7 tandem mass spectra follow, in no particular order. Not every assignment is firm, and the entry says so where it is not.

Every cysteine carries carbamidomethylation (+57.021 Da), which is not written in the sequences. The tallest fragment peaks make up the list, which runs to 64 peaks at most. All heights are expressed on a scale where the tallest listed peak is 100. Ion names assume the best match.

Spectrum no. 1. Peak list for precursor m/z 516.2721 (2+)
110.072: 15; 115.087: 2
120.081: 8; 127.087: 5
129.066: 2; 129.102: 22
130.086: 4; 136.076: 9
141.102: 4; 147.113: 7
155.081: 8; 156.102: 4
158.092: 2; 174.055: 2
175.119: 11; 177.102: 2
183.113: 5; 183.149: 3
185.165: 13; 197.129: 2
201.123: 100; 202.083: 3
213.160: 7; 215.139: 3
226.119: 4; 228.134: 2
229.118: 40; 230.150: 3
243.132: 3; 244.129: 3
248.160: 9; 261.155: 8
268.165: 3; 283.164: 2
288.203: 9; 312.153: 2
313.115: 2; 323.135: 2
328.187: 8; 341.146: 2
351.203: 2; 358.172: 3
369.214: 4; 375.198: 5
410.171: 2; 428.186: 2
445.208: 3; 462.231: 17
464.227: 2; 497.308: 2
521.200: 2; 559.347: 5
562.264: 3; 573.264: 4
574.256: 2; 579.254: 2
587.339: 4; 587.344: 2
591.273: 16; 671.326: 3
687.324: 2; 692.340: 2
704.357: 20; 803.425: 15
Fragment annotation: 147.113 is y1 | 261.155 is y2 | 375.198 is y3 | 462.231 is y4 | 591.273 is y5 | 704.357 is y6 | 803.425 is y7 | 229.118 is b2 | 328.187 is b3 | 129.102 is y1-H2O | 130.086 is y1-NH3 | 244.129 is y2-NH3 | 358.172 is y3-NH3 | 445.208 is y4-NH3 | 573.264 is y5-H2O | 687.324 is y6-NH3 | 201.123 is a2 | 185.165 is int IV-CO | 202.083 is int SN | 213.160 is int IV | 215.139 is int LE-CO | 243.132 is int LE
Matches: {"DIVLESNNK": "confident"}

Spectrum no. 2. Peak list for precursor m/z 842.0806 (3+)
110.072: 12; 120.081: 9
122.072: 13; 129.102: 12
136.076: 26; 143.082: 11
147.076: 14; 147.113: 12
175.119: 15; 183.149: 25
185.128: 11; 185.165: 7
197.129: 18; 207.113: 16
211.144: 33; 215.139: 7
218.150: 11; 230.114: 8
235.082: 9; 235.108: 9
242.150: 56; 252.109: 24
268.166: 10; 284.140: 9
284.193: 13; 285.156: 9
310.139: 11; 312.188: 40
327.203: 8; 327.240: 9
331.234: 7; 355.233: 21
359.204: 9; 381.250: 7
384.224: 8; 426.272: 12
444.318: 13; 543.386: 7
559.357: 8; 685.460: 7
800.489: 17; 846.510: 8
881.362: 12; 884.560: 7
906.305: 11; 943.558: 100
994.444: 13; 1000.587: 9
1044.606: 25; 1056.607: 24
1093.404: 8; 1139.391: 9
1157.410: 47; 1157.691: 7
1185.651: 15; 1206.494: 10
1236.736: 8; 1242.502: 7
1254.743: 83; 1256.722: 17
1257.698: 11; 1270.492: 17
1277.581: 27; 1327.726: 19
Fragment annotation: 175.119 is y1 | 559.357 is y5 | 846.510 is y8 | 943.558 is y9 | 1044.606 is y10 | 1157.691 is y11 | 1254.743 is y12 | 252.109 is b2 | 1157.410 is b11 | 1270.492 is b12 | 1236.736 is y12-H2O | 235.082 is b2-NH3 | 1139.391 is b11-H2O | 1206.494 is b12-CH4SO | 1242.502 is a12 | 268.166 is int GLP | 285.156 is int NGL | 381.250 is int GLPL | 110.072 is immonium H
Matches: {"NHPGEM[Oxidation]CGSNGLPLTPSSITILGR": "probable"}

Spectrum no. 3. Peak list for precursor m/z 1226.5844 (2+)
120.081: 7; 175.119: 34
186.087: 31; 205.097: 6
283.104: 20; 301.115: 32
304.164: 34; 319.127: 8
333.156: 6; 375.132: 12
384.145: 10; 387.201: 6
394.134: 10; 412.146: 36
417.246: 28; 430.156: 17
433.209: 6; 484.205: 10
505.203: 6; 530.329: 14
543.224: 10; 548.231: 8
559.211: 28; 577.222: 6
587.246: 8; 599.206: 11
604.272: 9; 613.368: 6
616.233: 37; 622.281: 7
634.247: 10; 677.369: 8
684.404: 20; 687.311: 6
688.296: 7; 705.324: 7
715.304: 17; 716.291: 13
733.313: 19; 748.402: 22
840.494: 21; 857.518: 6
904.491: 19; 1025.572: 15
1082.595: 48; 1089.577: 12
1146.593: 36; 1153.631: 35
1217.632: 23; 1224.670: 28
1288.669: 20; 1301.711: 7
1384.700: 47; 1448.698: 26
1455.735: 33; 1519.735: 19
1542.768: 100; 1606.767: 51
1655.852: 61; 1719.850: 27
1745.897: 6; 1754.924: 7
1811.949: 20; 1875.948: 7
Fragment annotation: 175.119 is y1 | 304.164 is y2 | 417.246 is y3 | 530.329 is y4 | 677.369 is y5 | 748.402 is y6 | 904.491 is y8 | 1089.577 is y10 | 1146.593 is y11 | 1217.632 is y12 | 1288.669 is y13 | 1448.698 is y14 | 1519.735 is y15 | 1606.767 is y16 | 1719.850 is y17 | 1875.948 is y19 | 430.156 is b4 | 577.222 is b5 | 634.247 is b6 | 733.313 is b7 | 613.368 is y5-CH4SO | 684.404 is y6-CH4SO | 840.494 is y8-CH4SO | 1025.572 is y10-CH4SO | 1082.595 is y11-CH4SO | 1153.631 is y12-CH4SO | 1224.670 is y13-CH4SO | 1384.700 is y14-CH4SO | 1455.735 is y15-CH4SO | 1542.768 is y16-CH4SO | 1655.852 is y17-CH4SO | 1754.924 is y18-CH4SO | 1811.949 is y19-CH4SO | 412.146 is b4-H2O | 559.211 is b5-H2O | 616.233 is b6-H2O | 715.304 is b7-H2O | 716.291 is b7-NH3 | 705.324 is a7 | 186.087 is int GQ | 205.097 is int FG | 301.115 is int DGQ | 333.156 is int GQF | 120.081 is immonium F
Matches: {"EDGQFGVISACAAGGQGVAM[Oxidation]ILER": "confident"}

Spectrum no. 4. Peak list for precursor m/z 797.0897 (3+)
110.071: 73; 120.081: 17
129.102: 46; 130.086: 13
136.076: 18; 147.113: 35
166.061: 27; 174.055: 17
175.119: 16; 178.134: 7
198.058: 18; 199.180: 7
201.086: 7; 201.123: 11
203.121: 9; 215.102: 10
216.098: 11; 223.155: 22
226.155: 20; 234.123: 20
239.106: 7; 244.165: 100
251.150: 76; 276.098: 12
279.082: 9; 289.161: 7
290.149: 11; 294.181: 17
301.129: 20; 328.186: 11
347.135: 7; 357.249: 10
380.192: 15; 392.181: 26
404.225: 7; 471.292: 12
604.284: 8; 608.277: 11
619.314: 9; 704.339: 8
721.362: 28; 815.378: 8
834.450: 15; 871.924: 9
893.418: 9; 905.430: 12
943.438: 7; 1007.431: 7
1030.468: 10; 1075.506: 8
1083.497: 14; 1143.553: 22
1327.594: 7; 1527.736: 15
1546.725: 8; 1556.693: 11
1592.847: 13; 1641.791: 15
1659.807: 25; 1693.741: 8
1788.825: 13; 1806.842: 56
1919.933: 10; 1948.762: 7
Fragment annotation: 147.113 is y1 | 244.165 is y2 | 357.249 is y3 | 251.150 is b2 | 380.192 is b3 | 608.277 is b5 | 721.362 is b6 | 834.450 is b7 | 1143.553 is b10 | 1659.807 is b15 | 1806.842 is b16 | 1919.933 is b17 | 129.102 is y1-H2O | 130.086 is y1-NH3 | 226.155 is y2-H2O | 239.106 is b4-NH3²⁺ | 704.339 is b6-NH3 | 1641.791 is b15-H2O | 1788.825 is b16-H2O | 223.155 is a2 | 110.071 is immonium H
Matches: {"LHENNIIHGDLTTSNM[Oxidation]LLIPK": "confident"}

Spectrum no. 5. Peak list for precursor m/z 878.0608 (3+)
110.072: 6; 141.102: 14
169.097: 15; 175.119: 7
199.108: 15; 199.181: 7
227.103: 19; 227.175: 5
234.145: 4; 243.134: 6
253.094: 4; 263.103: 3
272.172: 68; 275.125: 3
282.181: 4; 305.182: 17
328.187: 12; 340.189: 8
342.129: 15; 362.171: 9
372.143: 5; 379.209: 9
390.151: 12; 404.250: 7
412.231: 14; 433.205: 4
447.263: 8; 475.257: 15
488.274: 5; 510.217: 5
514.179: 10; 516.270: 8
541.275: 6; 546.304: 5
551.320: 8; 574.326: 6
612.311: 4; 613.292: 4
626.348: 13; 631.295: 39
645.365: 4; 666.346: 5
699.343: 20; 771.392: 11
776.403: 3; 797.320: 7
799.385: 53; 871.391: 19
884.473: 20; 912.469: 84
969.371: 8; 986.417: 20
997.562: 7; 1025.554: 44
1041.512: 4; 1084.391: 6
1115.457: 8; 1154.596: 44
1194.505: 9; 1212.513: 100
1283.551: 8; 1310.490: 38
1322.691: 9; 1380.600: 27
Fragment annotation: 175.119 is y1 | 1025.554 is b9 | 1154.596 is b10
Matches: {"DAIQAILWNEEDGM[Oxidation]WYDYDIR": "possible"}

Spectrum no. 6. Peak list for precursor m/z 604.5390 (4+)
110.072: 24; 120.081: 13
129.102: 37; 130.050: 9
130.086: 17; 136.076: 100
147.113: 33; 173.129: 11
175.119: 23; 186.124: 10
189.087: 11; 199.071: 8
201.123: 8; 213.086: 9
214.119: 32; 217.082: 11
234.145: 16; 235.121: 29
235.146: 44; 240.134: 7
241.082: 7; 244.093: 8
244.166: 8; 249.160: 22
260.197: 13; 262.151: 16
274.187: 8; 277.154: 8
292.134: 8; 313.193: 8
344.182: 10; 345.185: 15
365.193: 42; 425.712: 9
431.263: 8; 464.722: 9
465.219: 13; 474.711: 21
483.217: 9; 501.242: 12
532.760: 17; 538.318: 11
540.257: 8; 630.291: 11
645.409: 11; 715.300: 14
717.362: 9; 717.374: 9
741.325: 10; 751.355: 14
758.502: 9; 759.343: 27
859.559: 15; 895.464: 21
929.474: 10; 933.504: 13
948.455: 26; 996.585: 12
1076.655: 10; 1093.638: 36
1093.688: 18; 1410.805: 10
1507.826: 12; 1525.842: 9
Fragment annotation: 147.113 is y1 | 260.197 is y2 | 431.263 is y4 | 996.585 is y9 | 1093.638 is y10 | 540.257 is y19⁴⁺ | 129.102 is y1-H2O | 130.086 is y1-NH3 | 538.318 is y10-H2O²⁺ | 240.134 is b2-H2O | 483.217 is b4-H2O | 110.072 is immonium H
Matches: {"KENEEEMDTSEPHTLTINGLK": "probable"}

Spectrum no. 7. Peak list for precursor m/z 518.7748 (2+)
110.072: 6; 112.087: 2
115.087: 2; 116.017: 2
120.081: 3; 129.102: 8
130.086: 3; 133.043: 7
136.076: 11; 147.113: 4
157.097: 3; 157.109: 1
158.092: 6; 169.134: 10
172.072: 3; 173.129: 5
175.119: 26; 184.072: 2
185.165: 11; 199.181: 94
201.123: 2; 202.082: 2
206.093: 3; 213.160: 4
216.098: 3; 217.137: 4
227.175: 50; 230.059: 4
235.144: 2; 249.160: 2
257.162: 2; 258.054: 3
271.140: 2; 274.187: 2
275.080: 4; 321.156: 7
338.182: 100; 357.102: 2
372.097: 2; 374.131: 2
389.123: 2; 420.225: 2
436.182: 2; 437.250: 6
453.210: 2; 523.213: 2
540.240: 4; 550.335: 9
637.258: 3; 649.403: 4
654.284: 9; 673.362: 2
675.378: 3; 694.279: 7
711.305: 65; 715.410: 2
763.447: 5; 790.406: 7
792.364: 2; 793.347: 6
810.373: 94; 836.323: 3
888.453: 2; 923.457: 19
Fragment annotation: 175.119 is y1 | 338.182 is y2 | 453.210 is y3 | 540.240 is y4 | 654.284 is y5 | 711.305 is y6 | 810.373 is y7 | 923.457 is y8 | 227.175 is b2 | 157.109 is y1-H2O | 158.092 is y1-NH3 | 321.156 is y2-NH3 | 436.182 is y3-NH3 | 523.213 is y4-NH3 | 637.258 is y5-NH3 | 694.279 is y6-NH3 | 792.364 is y7-H2O | 793.347 is y7-NH3 | 199.181 is a2 | 129.102 is int VG-CO | 157.097 is int VG | 172.072 is int GN | 184.072 is int NS-H2O | 185.165 is int LV-CO | 202.082 is int NS | 213.160 is int LV | 271.140 is int VGN | 374.131 is int GNSD | 112.087 is immonium R-NH3 | 136.076 is immonium Y
Matches: {"ILVGNSDYR": "confident"}

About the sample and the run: Species listed for the study: Spodoptera frugiperda and Trichoplusia ni. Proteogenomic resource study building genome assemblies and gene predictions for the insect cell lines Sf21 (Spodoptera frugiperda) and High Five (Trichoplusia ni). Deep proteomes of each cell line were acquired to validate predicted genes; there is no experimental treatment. Enzyme: trypsin. Multiply charged fragments may be listed at their singly charged m/z, since the data were charge-deconvoluted.